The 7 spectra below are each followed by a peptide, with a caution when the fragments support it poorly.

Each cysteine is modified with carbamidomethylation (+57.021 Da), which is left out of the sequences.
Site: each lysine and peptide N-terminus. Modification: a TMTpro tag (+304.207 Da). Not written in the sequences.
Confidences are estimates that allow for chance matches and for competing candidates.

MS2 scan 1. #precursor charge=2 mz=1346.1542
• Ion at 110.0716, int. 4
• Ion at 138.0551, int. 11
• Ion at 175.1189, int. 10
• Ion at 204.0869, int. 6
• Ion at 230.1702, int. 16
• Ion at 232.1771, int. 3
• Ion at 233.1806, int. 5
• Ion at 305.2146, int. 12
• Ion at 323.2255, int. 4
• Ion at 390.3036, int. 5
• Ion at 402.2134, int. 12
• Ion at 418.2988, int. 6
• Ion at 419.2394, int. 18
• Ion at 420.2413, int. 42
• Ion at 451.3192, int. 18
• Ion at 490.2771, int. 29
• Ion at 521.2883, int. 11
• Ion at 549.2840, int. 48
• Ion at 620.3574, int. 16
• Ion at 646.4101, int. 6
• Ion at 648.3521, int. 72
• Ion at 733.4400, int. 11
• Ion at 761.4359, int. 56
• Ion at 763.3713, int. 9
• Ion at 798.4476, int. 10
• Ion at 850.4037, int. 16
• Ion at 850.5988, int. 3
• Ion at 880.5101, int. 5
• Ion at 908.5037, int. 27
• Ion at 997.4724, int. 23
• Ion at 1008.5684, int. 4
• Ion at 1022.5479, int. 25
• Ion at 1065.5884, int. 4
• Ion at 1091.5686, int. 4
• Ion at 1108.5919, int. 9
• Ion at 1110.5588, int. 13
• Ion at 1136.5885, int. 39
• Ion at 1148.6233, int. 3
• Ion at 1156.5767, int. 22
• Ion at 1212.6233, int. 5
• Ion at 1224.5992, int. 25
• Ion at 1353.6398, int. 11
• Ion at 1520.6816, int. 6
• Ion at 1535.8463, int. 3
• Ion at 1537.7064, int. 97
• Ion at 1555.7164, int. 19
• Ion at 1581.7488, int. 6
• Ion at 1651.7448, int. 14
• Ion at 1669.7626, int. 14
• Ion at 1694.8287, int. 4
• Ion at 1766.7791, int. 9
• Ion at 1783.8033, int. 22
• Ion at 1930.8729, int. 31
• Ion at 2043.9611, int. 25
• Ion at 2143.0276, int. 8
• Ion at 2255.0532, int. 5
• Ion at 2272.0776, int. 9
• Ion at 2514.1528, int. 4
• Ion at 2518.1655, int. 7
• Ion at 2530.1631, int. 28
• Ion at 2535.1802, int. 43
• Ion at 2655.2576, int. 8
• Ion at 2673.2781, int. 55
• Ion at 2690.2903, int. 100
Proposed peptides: not identified

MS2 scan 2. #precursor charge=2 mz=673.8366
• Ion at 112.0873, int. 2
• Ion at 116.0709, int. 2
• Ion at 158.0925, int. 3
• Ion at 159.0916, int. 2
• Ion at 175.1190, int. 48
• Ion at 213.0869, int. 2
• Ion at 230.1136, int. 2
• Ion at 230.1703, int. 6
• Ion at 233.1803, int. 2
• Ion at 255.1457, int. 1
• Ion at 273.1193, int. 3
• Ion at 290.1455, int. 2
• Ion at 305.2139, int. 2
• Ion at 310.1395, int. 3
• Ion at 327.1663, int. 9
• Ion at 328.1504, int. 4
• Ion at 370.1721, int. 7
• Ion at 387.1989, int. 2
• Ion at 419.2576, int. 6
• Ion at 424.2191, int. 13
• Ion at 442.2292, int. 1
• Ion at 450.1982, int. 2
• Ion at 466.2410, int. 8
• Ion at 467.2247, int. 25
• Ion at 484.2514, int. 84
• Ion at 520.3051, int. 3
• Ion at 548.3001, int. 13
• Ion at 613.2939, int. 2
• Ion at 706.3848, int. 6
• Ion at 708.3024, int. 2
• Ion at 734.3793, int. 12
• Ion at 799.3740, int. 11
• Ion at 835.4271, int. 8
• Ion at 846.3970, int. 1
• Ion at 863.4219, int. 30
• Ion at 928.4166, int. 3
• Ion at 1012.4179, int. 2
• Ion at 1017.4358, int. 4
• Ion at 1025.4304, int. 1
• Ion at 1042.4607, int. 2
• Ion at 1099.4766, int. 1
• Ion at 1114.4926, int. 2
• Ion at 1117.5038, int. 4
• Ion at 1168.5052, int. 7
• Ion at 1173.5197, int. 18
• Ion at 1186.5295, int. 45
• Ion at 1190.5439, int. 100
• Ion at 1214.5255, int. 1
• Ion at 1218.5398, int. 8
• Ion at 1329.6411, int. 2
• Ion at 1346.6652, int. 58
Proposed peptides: {"NEWEPPDR": 0.99}
Bond coverage: 7 of 7 | Order not fixed by the main ion series: none
Ions assigned: y1 +R (175.1190) | y2 +D (290.1455) | y3 +P (387.1989) | y4 +P (484.2514) | y5 +E (613.2939) | y6 +W (799.3740) | y7 +E (928.4166) | b1 +N (419.2576) | b2 +E (548.3001) | b3 +W (734.3793) | b4 +E (863.4219) | y1-17 (158.0925) | y2-17 (273.1193) | y3-17 (370.1721) | y4-18 (466.2410) | y4-17 (467.2247) | b4-17 (846.3970) | a2 (520.3051) | a3 (706.3848) | a4 (835.4271) | parent (1346.6652) | int. PD (213.0869) | int. PPD (310.1395) | Imm-R-17 (112.0873) | Imm-W (159.0916) | whole tag (305.2139)

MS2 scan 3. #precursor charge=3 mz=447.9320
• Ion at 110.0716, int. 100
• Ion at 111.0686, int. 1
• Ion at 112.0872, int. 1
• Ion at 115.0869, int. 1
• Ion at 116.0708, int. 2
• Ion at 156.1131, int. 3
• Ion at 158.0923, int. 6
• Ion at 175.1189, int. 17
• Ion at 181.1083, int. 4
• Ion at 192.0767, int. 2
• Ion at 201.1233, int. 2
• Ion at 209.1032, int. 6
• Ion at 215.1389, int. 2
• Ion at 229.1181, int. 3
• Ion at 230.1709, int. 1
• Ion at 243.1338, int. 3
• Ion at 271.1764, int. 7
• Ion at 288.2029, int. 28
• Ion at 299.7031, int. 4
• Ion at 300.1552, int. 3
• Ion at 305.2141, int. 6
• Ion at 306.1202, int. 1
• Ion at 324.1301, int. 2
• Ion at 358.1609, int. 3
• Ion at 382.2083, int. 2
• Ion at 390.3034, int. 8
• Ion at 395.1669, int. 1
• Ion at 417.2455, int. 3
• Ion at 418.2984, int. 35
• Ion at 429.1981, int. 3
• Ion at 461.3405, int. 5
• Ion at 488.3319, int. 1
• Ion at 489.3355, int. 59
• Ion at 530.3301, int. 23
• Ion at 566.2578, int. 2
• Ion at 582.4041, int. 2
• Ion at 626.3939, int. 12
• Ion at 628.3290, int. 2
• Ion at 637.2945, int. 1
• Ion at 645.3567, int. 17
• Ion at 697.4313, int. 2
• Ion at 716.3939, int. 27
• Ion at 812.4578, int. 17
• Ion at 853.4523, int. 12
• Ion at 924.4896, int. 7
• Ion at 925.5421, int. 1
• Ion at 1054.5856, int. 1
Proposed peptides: {"LAHADLEIR": 0.99}
Bond coverage: 8 of 8 | Order not fixed by the main ion series: none
Ions assigned: y1 +R (175.1189) | y2 +I (288.2029) | y3 +E (417.2455) | y4 +L (530.3301) | y5 +D (645.3567) | y6 +A (716.3939) | y7 +H (853.4523) | y8 +A (924.4896) | b1 +L (418.2984) | b2 +A (489.3355) | b3 +H (626.3939) | b4 +A (697.4313) | b5 +D (812.4578) | b6 +L (925.5421) | b7 +E (1054.5856) | y1-17 (158.0923) | y2-17 (271.1764) | y5-17 (628.3290) | a1 (390.3034) | a2 (461.3405) | int. AH-28 (181.1083) | int. DL-28 (201.1233) | int. AH (209.1032) | int. LE-28 (215.1389) | int. DL (229.1181) | int. LE (243.1338) | int. ADL (300.1552) | int. HAD (324.1301) | int. DLE (358.1609) | int. AHAD (395.1669) | int. ADLE (429.1981) | Imm-H (110.0716) | Imm-R-17 (112.0872) | whole tag (305.2141)

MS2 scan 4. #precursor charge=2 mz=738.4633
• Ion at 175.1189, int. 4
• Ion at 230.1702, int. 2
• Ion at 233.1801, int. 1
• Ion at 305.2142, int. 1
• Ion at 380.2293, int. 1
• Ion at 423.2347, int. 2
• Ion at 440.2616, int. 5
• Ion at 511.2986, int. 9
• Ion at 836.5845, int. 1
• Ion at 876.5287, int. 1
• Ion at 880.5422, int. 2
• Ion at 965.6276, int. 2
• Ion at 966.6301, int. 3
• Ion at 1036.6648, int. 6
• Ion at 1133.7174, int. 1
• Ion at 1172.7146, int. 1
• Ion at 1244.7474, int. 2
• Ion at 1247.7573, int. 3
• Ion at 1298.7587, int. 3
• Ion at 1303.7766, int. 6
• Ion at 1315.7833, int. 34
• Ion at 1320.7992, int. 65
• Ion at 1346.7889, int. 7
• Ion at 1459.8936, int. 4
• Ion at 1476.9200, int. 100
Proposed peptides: {"KVEAPPAR": 0.90}
Bond coverage: 5 of 7 | Order not fixed by the main ion series: K1-V2, P6-A7
Ions assigned: y1 +R (175.1189) | y4 +PPA (440.2616) | y5 +A (511.2986) | b2 +KV (836.5845) | b3 +E (965.6276) | b4 +A (1036.6648) | b5 +P (1133.7174) | y4-17 (423.2347) | whole tag (305.2142)

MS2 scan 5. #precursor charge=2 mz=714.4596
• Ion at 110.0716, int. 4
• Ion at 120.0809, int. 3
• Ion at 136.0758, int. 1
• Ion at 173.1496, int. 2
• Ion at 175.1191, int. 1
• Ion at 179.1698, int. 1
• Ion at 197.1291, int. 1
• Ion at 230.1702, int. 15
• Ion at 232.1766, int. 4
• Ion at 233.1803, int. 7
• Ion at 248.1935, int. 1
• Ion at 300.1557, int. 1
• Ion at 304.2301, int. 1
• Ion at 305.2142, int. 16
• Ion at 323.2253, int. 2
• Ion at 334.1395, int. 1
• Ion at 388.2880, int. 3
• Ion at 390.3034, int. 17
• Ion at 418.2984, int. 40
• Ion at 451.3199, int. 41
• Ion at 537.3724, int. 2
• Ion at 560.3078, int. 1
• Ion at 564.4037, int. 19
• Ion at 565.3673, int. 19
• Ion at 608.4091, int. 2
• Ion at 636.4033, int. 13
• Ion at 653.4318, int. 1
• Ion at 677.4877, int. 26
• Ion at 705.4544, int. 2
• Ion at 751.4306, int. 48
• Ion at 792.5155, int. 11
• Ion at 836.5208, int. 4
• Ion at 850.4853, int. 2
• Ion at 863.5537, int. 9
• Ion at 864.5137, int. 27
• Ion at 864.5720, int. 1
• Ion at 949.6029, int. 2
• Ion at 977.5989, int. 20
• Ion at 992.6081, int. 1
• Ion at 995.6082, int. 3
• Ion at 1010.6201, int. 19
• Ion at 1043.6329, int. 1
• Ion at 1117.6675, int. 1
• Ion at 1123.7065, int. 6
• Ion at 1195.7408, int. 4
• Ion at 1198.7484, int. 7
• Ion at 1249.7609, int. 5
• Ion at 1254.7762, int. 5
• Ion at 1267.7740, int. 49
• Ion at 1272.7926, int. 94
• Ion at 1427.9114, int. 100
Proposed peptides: {"LFADLLK": 0.95}
Bond coverage: 6 of 6 | Order not fixed by the main ion series: none
Ions assigned: y1 +K (451.3199) | y2 +L (564.4037) | y3 +L (677.4877) | y4 +D (792.5155) | y5 +A (863.5537) | y6 +F (1010.6201) | b1 +L (418.2984) | b2 +F (565.3673) | b3 +A (636.4033) | b4 +D (751.4306) | b5 +L (864.5137) | b6 +L (977.5989) | y6-18 (992.6081) | a1 (390.3034) | a2 (537.3724) | a3 (608.4091) | a5 (836.5208) | a6 (949.6029) | parent-18^2 (705.4544) | parent (1427.9114) | int. ADL (300.1557) | int. FAD (334.1395) | Imm-F (120.0809) | whole tag (305.2142)

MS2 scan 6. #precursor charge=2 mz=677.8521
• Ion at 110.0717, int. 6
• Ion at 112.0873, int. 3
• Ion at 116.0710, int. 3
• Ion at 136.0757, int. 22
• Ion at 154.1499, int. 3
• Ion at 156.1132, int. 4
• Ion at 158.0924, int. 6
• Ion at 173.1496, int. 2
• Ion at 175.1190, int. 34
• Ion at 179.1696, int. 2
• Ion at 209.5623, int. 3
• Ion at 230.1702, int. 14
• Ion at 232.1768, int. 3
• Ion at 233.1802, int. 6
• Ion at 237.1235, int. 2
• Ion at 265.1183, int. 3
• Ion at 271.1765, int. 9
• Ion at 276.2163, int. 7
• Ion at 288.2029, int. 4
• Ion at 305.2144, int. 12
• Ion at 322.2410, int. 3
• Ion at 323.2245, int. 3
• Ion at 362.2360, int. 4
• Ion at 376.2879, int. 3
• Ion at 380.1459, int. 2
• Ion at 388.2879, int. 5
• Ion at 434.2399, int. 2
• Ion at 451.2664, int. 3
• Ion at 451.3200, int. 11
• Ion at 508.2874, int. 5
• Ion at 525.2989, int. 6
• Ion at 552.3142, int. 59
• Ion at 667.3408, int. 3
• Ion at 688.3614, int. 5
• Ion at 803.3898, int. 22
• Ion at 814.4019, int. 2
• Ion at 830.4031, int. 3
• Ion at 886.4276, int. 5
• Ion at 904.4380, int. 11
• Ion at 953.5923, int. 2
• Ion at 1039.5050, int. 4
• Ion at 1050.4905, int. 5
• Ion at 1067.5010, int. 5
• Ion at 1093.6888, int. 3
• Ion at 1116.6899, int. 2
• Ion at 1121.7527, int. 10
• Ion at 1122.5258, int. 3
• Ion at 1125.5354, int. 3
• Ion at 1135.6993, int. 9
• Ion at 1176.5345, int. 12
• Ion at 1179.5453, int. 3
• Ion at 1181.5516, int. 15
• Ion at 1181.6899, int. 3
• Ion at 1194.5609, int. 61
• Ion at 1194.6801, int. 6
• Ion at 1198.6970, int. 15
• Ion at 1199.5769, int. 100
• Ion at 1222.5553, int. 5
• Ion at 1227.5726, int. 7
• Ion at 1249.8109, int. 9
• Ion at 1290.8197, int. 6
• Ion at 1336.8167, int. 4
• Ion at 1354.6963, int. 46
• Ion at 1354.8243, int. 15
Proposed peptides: {"GYYDTYLR": 0.98}
Bond coverage: 7 of 7 | Order not fixed by the main ion series: none
Ions assigned: y1 +R (175.1190) | y2 +L (288.2029) | y3 +Y (451.2664) | y4 +T (552.3142) | y5 +D (667.3408) | y6 +Y (830.4031) | b1 +G (362.2360) | b2 +Y (525.2989) | b3 +Y (688.3614) | b4 +D (803.3898) | b5 +T (904.4380) | b6 +Y (1067.5010) | y1-17 (158.0924) | y2-17 (271.1765) | y3-17 (434.2399) | b5-18 (886.4276) | a6 (1039.5050) | parent (1354.6963) | int. YDT (380.1459) | Imm-R-17 (112.0873) | Imm-Y (136.0757) | whole tag (305.2144)

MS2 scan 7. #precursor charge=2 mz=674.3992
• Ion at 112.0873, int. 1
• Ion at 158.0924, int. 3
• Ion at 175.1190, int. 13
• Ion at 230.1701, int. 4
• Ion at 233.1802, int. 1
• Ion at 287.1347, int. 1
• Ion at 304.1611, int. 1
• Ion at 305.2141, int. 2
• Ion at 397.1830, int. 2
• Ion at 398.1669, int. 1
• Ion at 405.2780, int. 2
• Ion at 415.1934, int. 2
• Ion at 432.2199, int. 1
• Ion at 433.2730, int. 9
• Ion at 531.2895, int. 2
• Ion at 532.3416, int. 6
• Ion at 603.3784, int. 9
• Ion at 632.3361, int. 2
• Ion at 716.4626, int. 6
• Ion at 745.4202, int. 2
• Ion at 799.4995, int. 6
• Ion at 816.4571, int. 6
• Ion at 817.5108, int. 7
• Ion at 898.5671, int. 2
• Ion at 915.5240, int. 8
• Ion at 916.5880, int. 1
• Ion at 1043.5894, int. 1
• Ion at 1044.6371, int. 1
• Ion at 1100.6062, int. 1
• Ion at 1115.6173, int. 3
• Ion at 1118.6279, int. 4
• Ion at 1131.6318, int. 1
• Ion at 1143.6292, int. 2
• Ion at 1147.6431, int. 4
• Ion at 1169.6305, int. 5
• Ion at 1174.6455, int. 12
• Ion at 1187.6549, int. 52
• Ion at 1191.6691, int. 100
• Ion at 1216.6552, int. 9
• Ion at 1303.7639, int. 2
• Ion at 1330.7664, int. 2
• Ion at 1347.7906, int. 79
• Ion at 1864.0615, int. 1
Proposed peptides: {"QVALTVQER": 0.99}
Bond coverage: 8 of 8 | Order not fixed by the main ion series: none
Ions assigned: y1 +R (175.1190) | y2 +E (304.1611) | y3 +Q (432.2199) | y4 +V (531.2895) | y5 +T (632.3361) | y6 +L (745.4202) | y7 +A (816.4571) | y8 +V (915.5240) | b1 +Q (433.2730) | b2 +V (532.3416) | b3 +A (603.3784) | b4 +L (716.4626) | b5 +T (817.5108) | b7 +VQ (1044.6371) | y1-17 (158.0924) | y2-17 (287.1347) | y3-17 (415.1934) | b5-18 (799.4995) | b6-18 (898.5671) | a1 (405.2780) | parent (1347.7906) | Imm-R-17 (112.0873) | whole tag (305.2141)

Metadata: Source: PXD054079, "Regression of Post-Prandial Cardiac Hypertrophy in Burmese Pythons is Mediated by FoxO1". Sample: Python bivittatus. Protease: trypsin. Instrument for these spectra: Q Exactive HF-X. Fragments with a clear isotope pattern were recalculated as singly charged ions.